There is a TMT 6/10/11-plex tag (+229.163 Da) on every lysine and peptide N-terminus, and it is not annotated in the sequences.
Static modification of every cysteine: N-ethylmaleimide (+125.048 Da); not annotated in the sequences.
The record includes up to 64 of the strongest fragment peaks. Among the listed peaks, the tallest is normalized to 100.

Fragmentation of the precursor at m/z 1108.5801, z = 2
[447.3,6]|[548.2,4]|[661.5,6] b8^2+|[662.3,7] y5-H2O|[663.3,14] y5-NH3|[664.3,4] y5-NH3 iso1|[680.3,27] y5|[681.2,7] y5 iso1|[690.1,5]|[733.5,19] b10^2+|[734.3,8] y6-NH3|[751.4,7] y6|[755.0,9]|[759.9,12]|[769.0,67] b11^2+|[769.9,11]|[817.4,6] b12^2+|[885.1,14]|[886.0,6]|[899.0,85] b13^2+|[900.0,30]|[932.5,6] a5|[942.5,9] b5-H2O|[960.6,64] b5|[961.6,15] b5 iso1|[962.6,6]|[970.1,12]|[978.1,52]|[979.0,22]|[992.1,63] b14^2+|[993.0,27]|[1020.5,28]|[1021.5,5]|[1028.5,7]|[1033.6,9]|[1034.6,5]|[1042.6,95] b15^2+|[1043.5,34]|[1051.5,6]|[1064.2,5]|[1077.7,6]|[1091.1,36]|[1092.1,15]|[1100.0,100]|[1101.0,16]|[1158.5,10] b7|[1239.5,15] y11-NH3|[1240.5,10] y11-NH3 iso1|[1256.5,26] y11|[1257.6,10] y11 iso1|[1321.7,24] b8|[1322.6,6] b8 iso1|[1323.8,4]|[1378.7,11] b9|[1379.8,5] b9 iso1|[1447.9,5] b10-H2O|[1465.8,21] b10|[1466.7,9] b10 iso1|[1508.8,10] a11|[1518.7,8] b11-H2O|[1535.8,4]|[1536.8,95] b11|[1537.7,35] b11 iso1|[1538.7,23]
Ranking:
#1 SQASKPTYGSAPYWTN, probability 0.99
Modified residues: only the fixed ones
Calculated monoisotopic mass: 2215.1315 Da
Error: +6.4 ppm
Intensity explained: 61%
Protein's organism: Mus musculus
Residues whose order the peaks leave open: S1-K5, P6-T7

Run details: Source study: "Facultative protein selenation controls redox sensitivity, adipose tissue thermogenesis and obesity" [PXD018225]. Organism: Mus musculus. Proteins were cut into peptides with trypsin. How were the spectra acquired? On LTQ Orbitrap Velos, using CID. Fragment masses are of low resolution, good to about 0.5 m/z.